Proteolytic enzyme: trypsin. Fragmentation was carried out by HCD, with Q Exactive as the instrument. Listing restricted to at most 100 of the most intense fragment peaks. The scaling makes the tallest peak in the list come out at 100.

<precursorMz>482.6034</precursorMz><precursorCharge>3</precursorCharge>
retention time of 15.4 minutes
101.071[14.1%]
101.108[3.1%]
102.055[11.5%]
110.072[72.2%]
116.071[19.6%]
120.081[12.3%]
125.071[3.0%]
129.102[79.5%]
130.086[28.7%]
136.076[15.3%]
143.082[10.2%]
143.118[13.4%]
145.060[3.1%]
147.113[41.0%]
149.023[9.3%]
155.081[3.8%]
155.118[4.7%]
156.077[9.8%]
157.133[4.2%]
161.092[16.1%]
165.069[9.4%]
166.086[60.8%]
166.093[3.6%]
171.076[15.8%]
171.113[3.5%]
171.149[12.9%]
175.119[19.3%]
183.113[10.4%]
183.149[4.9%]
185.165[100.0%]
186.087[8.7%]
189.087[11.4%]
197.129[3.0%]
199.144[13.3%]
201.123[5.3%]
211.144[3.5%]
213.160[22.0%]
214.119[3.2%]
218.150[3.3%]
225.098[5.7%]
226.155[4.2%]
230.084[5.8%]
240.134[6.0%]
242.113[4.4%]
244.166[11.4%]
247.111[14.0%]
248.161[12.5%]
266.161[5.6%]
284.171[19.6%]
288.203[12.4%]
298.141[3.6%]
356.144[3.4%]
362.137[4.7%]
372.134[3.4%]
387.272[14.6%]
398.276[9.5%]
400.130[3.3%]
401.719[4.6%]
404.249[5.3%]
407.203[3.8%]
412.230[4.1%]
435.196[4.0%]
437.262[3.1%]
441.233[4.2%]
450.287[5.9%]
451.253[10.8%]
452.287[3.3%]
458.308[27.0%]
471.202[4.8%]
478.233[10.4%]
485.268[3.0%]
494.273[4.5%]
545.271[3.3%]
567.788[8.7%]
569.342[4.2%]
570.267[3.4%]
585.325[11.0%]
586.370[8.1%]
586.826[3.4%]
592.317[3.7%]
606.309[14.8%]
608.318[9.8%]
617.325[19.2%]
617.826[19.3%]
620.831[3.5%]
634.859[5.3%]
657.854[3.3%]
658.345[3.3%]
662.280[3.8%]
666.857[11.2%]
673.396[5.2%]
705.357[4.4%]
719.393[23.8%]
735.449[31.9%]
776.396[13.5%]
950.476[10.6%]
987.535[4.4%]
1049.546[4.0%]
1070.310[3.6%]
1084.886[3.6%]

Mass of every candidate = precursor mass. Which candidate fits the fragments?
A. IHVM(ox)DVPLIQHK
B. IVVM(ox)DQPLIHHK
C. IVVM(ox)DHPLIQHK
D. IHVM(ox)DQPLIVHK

(C)
Matched b and y ions stand at 5 for A, 8 for B, 10 for C and 4 for D.

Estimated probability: 99%
Identified fragments: {"immonium Q": 101.071, "immonium K": 101.108, "immonium H": 110.072, "y1-H2O": 129.102, "y1-NH3": 130.086, "y1": 147.113, "a2": 185.165, "b2": 213.160, "y2-H2O": 266.161, "y2": 284.171, "VM(ox)D internal": 362.137, "M(ox)DH internal": 400.130, "y3": 412.230, "PLIQ internal": 452.287, "y8-H2O++": 485.268, "y8++": 494.273, "y9++": 567.788, "y10-CH4SO++": 585.325, "y10-H2O++": 608.318, "y10++": 617.325, "y10++ 13C": 617.826, "y11-CH4SO++": 634.859, "y11-H2O++": 657.854, "y11-NH3++": 658.345, "y11++": 666.857, "y6": 735.449, "y8": 987.535}